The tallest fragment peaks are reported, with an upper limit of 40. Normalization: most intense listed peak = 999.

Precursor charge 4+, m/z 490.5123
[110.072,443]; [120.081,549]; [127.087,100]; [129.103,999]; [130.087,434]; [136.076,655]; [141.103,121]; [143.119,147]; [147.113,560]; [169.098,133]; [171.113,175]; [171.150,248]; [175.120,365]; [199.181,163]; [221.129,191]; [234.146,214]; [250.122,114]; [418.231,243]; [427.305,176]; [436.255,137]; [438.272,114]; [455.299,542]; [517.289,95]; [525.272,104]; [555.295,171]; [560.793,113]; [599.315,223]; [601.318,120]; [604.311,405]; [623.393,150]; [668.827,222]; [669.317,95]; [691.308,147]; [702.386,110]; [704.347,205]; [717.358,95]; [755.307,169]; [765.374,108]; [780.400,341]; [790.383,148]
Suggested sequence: KINVPAESAQRPSYPSSK
Assignment confidence: 99%
Modifications: none
Chemical formula: C85H139N25O28
Monoisotopic mass: 1958.0221 Da
Precursor mass error: -1.0 ppm
Intensity explained: 56%
Order not shown by the fragments: K1-V4, Q10-R11, P12-Y14, P15-S16
Fragment assignments: y1-H2O = 129.103; y1-NH3 = 130.087; imm(Y) = 136.076; internal PA-CO = 141.103; y1 = 147.113; internal PA = 169.098; y2 = 234.146; y4 = 418.231; a4 = 427.305; b4-NH3 = 438.272; b4 = 455.299; y9 2+ = 525.272; y10 2+ = 560.793; y11 2+ = 604.311; b6 = 623.393; y12 2+ = 668.827; y13 2+ = 704.347; y7 = 765.374

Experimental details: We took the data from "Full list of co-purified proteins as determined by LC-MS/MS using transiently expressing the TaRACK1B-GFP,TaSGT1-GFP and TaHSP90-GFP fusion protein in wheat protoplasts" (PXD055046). The specimen is from Triticum aestivum. Conditions of this sample: material: protoplasts; genotype: transient expression of TaSGT1-GFP; treatment: bait TaSGT1-GFP; time: 16 h after transfection; extract: immunoprecipitation eluate. For digestion, trypsin was used. Fragmentation mode: HCD.